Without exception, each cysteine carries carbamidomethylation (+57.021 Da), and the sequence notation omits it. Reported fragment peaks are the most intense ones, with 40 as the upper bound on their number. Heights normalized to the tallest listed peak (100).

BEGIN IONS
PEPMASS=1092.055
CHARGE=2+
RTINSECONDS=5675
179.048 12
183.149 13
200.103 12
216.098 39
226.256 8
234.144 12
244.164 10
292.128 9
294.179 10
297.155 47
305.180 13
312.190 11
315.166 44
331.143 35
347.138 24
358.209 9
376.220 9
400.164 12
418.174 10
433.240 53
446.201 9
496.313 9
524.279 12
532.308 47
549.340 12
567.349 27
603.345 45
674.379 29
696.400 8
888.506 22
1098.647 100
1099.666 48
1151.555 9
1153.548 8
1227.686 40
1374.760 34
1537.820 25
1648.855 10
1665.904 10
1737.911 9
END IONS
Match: VSQMAQ(deam)YFEPLTLAAVGAASK (prob. 90%) or VSQMAQYFEPLTLAAVGAASK selected as M+1 (prob. 10%)
The 1 Da shift has two readings: isotope or deamidation.
PTMs: deamidation on Q6 | From protein: Talin-1 (TLN1, Q9Y490) | Order not fixed by the main ion series: V1-Q3, A5-Q6, P10-L11, T12-L13, S20-K21
What each peak is under the best match:
ion	m/z
y2	234.14
y3	305.18
y4	376.22
y5	433.24
y6	532.31
y7	603.35
y8	674.38
y10	888.51
y12	1098.65
y13	1227.69
y14	1374.76
y15	1537.82
y17	1737.91
b3	315.17
b4	446.20
y4-H2O	358.21
y16-H2O	1648.86
b3-H2O	297.16
internal GAA	200.10
internal SQ	216.10
internal PLT-H2O	294.18
internal PLT	312.19
internal QMA	331.14
internal SQM	347.14
internal SQMA	418.17
internal PLTLA	496.31
internal PLTLAA	567.35

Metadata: Sample: Homo sapiens. For digestion, trypsin was used. Fragmentation technique: HCD.